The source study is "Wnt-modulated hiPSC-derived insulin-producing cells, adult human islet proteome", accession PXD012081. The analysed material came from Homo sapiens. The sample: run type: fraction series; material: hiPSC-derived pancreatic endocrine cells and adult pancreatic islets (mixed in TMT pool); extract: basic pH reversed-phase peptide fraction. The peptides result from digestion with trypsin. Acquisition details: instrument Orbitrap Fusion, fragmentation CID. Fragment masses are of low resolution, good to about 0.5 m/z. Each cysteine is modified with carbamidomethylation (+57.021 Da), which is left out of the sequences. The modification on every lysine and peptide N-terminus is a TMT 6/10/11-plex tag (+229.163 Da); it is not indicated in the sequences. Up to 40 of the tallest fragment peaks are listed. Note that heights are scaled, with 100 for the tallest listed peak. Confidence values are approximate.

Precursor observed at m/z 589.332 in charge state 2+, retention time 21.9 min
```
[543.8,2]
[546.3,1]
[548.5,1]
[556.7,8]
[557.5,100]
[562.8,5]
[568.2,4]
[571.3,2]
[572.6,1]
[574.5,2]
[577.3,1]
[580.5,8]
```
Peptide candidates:
1. M[Oxidation]GQLASGIR	60%
Identified fragments:
ion	m/z
precursor-H2O++	580.5